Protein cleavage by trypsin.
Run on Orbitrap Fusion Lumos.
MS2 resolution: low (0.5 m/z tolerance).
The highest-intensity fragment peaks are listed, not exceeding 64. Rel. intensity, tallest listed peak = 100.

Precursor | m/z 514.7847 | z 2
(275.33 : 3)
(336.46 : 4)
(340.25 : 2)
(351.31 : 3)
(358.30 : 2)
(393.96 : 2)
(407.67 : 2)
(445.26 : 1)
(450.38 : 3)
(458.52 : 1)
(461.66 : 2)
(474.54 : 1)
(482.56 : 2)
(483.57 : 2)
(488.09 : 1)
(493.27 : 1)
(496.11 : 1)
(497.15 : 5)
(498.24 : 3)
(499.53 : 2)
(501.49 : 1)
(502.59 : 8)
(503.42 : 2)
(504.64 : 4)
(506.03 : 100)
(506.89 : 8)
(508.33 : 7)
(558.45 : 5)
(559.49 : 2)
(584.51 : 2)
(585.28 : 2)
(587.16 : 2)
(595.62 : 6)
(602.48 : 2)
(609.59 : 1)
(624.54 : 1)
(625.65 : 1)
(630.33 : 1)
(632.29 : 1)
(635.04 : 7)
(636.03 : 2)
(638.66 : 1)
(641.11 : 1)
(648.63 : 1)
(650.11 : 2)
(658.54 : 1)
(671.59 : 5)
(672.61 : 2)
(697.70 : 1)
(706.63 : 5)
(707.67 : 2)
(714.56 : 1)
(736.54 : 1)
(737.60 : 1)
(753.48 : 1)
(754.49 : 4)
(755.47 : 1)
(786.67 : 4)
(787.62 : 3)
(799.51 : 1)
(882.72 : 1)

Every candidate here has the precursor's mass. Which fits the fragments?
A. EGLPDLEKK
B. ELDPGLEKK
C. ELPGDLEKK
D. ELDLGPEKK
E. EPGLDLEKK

D (ELDLGPEKK). b and y ions matched: 6 for A, 10 for B, 9 for C, 12 for D and 6 for E.

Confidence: high, 99%
Fragment assignments:
y2	275.33
y6++	336.46
y8++	450.38
parent-H2O++	506.03
y5	558.45
y5 isotope	559.49
y6	671.59
y6 isotope	672.61
b7	754.49
b7 isotope	755.47
y7	786.67